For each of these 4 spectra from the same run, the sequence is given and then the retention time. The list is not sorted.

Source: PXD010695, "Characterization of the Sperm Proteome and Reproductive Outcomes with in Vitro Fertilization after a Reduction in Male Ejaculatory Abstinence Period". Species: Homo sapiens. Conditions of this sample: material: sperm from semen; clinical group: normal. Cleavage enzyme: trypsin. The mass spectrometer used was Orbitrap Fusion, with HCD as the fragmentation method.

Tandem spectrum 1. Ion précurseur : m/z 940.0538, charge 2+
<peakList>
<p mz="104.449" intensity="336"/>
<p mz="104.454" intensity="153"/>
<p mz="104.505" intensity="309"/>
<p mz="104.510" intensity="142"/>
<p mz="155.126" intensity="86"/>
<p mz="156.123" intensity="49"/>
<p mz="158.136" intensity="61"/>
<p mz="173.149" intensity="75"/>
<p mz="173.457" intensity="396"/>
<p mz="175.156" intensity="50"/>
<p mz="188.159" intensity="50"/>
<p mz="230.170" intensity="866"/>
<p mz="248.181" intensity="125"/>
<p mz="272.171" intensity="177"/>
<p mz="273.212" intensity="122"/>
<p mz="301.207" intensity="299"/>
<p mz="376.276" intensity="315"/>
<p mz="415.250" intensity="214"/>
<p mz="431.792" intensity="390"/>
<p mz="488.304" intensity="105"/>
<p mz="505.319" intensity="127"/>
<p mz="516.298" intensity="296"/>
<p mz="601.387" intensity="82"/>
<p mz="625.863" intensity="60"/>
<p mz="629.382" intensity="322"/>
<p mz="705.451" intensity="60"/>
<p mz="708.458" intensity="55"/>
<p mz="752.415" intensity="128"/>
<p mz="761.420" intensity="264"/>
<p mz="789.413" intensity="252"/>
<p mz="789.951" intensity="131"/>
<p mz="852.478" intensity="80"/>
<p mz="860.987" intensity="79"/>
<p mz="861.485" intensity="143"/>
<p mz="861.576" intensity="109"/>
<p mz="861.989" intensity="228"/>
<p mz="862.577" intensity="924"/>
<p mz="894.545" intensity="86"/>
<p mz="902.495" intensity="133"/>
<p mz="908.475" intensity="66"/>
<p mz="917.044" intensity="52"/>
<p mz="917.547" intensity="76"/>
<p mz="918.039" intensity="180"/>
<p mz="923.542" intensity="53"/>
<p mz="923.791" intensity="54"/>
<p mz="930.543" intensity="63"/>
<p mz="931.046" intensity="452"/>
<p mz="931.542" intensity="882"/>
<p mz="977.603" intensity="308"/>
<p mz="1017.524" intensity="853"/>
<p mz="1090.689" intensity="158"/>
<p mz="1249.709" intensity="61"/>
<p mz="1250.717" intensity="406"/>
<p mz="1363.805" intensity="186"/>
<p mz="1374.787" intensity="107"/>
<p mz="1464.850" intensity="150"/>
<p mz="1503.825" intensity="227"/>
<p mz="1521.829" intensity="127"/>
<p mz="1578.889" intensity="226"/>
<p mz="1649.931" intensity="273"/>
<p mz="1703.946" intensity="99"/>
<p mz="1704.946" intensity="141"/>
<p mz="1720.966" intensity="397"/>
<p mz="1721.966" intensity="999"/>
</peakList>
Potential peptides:
1. (tmt)-ANTLC(cam)IDK(tmt)EK(tmt) | 99%
Matched peaks: 376.276 y1, 505.319 y2, 862.577 y3, 977.603 y4, 1090.689 y5, 1250.717 y6, 625.863 y6++, 1363.805 y7, 1464.850 y8, 1578.889 y9, 789.951 y9++, 301.207 b1, 415.250 b2, 516.298 b3, 629.382 b4, 789.413 b5, 902.495 b6, 1017.524 b7, 1374.787 b8, 1503.825 b9, 752.415 b9++, 273.212 a1, 488.304 a3, 601.387 a4, 761.420 a5, 931.046 p-H2O++, 931.542 p-NH3++, 230.170 tag ion
Recorded at 19.4 min

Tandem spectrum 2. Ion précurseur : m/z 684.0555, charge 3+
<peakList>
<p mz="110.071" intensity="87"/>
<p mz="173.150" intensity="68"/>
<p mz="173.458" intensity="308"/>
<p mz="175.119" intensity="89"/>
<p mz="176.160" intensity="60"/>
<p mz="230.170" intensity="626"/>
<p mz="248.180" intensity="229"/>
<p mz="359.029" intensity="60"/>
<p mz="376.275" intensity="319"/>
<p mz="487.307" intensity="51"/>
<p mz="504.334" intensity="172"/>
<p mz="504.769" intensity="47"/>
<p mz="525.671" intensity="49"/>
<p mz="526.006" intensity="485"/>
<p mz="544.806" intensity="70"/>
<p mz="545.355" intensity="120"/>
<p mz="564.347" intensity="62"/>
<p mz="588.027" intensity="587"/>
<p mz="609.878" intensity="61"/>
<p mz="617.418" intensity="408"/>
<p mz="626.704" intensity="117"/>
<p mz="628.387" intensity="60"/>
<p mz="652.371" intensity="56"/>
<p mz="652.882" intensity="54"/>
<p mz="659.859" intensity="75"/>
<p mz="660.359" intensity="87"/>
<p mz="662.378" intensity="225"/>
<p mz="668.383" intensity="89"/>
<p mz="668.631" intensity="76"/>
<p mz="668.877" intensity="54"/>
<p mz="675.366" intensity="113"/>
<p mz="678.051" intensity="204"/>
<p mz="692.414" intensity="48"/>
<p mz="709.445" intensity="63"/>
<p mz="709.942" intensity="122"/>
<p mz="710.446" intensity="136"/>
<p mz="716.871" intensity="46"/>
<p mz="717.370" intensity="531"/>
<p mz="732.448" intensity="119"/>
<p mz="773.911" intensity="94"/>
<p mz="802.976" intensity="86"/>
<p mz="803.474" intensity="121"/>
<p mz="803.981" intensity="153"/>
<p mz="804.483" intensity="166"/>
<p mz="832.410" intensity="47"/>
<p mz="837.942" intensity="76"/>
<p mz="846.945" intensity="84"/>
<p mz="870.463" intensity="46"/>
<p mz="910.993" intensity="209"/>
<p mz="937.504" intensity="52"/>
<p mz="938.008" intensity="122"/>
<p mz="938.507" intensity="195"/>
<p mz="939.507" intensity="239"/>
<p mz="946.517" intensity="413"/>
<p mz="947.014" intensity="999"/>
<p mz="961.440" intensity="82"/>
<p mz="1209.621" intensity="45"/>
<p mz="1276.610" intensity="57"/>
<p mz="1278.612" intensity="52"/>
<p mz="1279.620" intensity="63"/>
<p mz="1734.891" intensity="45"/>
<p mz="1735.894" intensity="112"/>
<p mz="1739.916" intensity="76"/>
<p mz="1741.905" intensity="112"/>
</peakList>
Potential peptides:
1. (ac)-MDADK(tmt)EK(tmt)DLQK(tmt) | 99%
Matched peaks: 376.275 y1, 504.334 y2, 617.418 y3, 732.448 y4, 545.355 y5++, 609.878 y6++, 564.347 y8+++, 588.027 y9+++, 832.410 b5, 659.859 b7++, 717.370 b8++, 773.911 b9++, 837.942 b10++, 487.307 y2-NH3, 678.051 p-H2O+++, 230.170 tag ion, 660.359 b7++ M+1
Recorded at 19.6 min

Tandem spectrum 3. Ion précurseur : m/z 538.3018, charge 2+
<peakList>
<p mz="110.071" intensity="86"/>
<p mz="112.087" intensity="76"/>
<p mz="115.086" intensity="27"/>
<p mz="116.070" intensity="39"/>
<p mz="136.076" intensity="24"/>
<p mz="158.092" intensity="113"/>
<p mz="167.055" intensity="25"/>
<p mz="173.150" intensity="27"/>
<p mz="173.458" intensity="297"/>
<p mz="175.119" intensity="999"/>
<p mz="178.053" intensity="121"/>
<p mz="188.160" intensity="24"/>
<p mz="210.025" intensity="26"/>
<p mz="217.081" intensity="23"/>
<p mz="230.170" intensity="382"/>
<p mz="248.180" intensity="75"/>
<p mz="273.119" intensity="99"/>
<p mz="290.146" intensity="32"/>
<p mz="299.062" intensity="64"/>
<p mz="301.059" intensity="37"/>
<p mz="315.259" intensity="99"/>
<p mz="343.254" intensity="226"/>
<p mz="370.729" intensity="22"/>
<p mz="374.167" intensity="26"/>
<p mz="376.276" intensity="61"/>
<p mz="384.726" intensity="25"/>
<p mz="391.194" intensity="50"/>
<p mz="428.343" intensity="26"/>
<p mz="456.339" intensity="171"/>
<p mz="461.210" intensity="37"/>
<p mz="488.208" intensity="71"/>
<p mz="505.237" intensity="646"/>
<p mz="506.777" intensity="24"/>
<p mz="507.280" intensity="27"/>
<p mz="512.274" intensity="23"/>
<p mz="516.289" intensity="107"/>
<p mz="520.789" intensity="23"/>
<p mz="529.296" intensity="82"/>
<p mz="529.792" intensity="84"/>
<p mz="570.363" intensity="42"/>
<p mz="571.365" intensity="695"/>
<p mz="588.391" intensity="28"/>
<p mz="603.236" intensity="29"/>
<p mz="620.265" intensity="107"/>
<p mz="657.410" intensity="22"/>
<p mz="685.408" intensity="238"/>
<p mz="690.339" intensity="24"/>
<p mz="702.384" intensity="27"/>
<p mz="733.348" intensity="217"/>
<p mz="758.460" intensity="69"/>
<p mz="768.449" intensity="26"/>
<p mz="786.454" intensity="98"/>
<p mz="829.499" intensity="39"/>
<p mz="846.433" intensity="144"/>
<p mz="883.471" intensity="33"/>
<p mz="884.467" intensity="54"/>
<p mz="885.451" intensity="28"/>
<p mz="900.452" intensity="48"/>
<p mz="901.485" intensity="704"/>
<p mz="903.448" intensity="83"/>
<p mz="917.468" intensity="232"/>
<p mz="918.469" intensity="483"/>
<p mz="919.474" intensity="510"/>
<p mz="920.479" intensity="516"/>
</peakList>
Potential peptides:
1. (tmt)-LLDNTDR | 99%
Matched peaks: 175.119 y1, 290.146 y2, 391.194 y3, 505.237 y4, 620.265 y5, 733.348 y6, 343.254 b1, 456.339 b2, 571.365 b3, 685.408 b4, 786.454 b5, 901.485 b6, 158.092 y1-NH3, 273.119 y2-NH3, 374.167 y3-NH3, 488.208 y4-NH3, 603.236 y5-NH3, 768.449 b5-H2O, 883.471 b6-H2O, 315.259 a1, 428.343 a2, 657.410 a4, 758.460 a5, 529.296 p-H2O++, 529.792 p-NH3++, 217.081 internal TD, 112.087 imm R-NH3, 230.170 tag ion
Recorded at 17.9 min

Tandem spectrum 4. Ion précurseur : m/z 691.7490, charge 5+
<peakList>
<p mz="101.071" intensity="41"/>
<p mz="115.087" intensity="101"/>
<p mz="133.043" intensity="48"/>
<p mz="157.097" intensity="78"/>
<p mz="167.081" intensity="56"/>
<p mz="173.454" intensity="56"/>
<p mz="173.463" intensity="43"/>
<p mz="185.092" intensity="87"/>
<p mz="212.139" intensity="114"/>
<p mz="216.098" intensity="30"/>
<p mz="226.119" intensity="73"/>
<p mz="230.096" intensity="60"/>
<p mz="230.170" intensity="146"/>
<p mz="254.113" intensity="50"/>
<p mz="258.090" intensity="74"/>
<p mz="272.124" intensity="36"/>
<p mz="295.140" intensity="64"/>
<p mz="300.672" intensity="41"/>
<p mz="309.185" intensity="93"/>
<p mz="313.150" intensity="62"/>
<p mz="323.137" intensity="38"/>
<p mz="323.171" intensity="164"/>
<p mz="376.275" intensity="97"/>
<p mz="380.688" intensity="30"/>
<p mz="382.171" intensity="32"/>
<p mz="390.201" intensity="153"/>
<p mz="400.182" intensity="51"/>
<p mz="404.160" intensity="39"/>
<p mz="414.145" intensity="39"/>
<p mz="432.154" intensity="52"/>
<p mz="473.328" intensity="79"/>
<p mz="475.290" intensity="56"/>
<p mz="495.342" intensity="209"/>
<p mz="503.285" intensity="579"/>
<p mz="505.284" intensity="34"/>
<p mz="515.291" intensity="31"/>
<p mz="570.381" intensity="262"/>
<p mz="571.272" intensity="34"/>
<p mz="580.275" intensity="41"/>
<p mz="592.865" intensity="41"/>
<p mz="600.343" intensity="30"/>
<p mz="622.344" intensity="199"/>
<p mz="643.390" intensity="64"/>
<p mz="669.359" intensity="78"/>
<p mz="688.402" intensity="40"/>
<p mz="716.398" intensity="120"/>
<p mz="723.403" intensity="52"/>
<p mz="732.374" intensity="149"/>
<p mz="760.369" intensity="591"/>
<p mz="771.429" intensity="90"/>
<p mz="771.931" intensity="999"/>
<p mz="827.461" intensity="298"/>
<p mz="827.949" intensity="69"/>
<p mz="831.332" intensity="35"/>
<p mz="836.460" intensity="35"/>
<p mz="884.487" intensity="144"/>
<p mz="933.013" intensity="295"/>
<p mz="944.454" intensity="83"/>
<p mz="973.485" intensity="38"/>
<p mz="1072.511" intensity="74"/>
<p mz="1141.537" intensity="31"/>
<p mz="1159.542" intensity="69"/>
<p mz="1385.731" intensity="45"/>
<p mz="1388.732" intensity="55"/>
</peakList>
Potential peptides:
1. (tmt)-C(cam)LPC(cam)PSQSPSSC(cam)PPQPC(cam)TK(tmt)PC(cam)PPK(tmt) | 99%
Matched peaks: 376.275 y1, 473.328 y2, 570.381 y3, 827.461 y5, 592.865 y6++, 643.390 y7++, 723.403 y8++, 771.931 y9++, 884.487 y11++, 933.013 y12++, 622.344 y12+++, 390.201 b1, 503.285 b2, 600.343 b3, 760.369 b4, 944.454 b6, 1072.511 b7, 1159.542 b8, 1141.537 b8-H2O, 475.290 a2, 732.374 a4, 157.097 internal PS-CO, 167.081 internal PS-H2O, 185.092 internal PS, 216.098 internal SQ, 226.119 internal PQ, 230.096 internal PC(cam)-CO, 254.113 internal SPS-H2O, 258.090 internal PC(cam), 272.124 internal SPS, 295.140 internal PSQ-H2O, 313.150 internal PSQ, 323.171 internal PPQ, 400.182 internal PSQS, 432.154 internal PSSC(cam), 716.398 internal PC(cam)TK(tmt), 973.485 internal PC(cam)TK(tmt)PC(cam), 101.071 imm Q, 133.043 imm C(cam), 230.170 tag ion
Recorded at 19.3 min